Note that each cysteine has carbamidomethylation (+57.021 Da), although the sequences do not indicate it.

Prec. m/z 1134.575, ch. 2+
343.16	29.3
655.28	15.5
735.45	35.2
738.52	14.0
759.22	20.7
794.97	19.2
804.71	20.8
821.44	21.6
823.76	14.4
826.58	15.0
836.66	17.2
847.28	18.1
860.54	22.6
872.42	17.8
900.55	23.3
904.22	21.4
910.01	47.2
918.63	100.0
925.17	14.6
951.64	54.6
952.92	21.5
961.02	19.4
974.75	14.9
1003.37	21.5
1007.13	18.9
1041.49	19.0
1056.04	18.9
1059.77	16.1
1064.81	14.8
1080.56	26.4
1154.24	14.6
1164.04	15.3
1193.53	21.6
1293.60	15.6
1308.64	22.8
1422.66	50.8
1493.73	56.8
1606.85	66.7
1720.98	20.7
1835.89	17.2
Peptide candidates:
  MKYKAISEELDNALNDITSL 99%
Modified residues: none
Molecular formula: C98H162N24O35S
Calculated mass: 2267.1355 Da
Matched intensity: 46%
Bond coverage: 10 of 19
Measured neutral mass: 2267.135 Da
Residues whose order the peaks leave open: M1-I6, S7-E8, I17-L20
Ions assigned:
| m/z | ion |
|---|---|
| 735.45 | b6+ |
| 951.64 | b8+ |
| 1080.56 | b9+ |
| 1193.53 | b10+ |
| 1308.64 | b11+ |
| 1422.66 | b12+ |
| 1493.73 | b13+ |
| 1606.85 | b14+ |
| 1720.98 | b15+ |
| 1835.89 | b16+ |
| 918.63 | b16++ |

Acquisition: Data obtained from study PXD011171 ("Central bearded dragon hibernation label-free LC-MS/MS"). The sample was taken from Pogona vitticeps. The proteins were cleaved with trypsin. MS instrument: Orbitrap Fusion Lumos. MS2 resolution: low (0.5 m/z tolerance).